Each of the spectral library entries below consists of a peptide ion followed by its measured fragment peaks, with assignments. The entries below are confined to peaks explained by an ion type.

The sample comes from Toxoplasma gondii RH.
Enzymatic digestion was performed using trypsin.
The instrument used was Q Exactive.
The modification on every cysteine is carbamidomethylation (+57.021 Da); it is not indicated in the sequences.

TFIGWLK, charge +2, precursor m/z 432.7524
120.081 : 19 [Imm-F]
129.102 : 13 [y(1)-H2O]
130.086 : 5 [y(1)-NH3]
147.113 : 12 [y(1)]
159.091 : 18 [Imm-W]
221.128 : 100 [a(2)]
244.108 : 11 [internal-GW]
249.123 : 15 [b(2)]
260.196 : 16 [y(2)]
357.191 : 19 [internal-IGW]
446.277 : 7 [y(3)]
470.273 : 2 [internal-IGWL]
503.297 : 21 [y(4)]
616.382 : 34 [y(5)]
763.447 : 5 [y(6)]
ID confidence: 0.99

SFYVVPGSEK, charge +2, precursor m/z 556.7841
120.081 : 11 [Imm-F]
129.102 : 6 [y(1)-H2O]
136.076 : 49 [Imm-Y]
147.113 : 1 [y(1)]
207.113 : 98 [a(2)]
235.107 : 32 [b(2)]
235.143 : 19 [internal-YV-CO]
242.113 : 1 [internal-PGS]
263.139 : 17 [internal-YV]
362.206 : 1 [internal-YVV]
363.188 : 3 [y(3)]
371.157 : 11 [internal-PGSE]
398.170 : 20 [b(3)]
420.209 : 3 [y(4)]
469.244 : 2 [a(4)]
497.240 : 5 [b(4)]
499.249 : 8 [y(5)-H2O]
517.261 : 100 [y(5)]
598.317 : 5 [y(6)-H2O]
616.329 : 36 [y(6)]
715.398 : 20 [y(7)]
878.460 : 27 [y(8)]
ID confidence: 0.99

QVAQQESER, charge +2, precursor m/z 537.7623
101.071 : 5 [a(1)]
158.093 : 10 [y(1)-NH3]
175.119 : 13 [y(1)]
200.103 : 12 [internal-AQ]
200.139 : 36 [a(2)]
210.124 : 9 [b(2)-H2O]
228.134 : 12 [b(2)]
282.145 : 4 [b(3)-NH3]
299.171 : 11 [b(3)]
391.194 : 17 [y(3)]
410.207 : 5 [b(4)-NH3]
415.684 : 4 [y(7)-NH3^2]
520.238 : 21 [y(4)]
528.757 : 100 [precursor-H2O^2]
631.266 : 5 [y(5)-NH3]
648.292 : 33 [y(5)]
759.319 : 5 [y(6)-NH3]
776.351 : 13 [y(6)]
847.388 : 66 [y(7)]
ID confidence: 0.99

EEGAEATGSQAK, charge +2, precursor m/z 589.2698
101.071 : 7 [Imm-Q]
102.055 : 14 [a(1)]
129.066 : 12 [internal-GA]
129.102 : 2 [y(1)-H2O]
130.086 : 3 [y(1)-NH3]
147.113 : 10 [y(1)]
173.092 : 5 [internal-AT]
201.087 : 15 [internal-AE]
218.150 : 16 [y(2)]
231.098 : 39 [a(2)]
241.082 : 42 [b(2)-H2O]
258.108 : 21 [internal-EGA]
259.092 : 23 [b(2)]
272.124 : 2 [internal-AEA]
298.103 : 68 [b(3)-H2O]
316.114 : 9 [b(3)]
328.199 : 2 [y(3)-H2O]
329.145 : 3 [internal-GAEA]
329.181 : 2 [y(3)-NH3]
346.209 : 6 [y(3)]
369.140 : 48 [b(4)-H2O]
387.150 : 5 [b(4)]
433.240 : 13 [y(4)]
451.221 : 7 [y(10)-H2O^2]
490.262 : 50 [y(5)]
498.180 : 14 [b(5)-H2O]
569.219 : 6 [b(6)-H2O]
591.309 : 73 [y(6)]
644.341 : 13 [y(7)-H2O]
662.346 : 100 [y(7)]
773.378 : 20 [y(8)-H2O]
774.368 : 3 [y(8)-NH3]
791.387 : 69 [y(8)]
862.425 : 10 [y(9)]
901.429 : 6 [y(10)-H2O]
919.446 : 77 [y(10)]
ID confidence: 0.99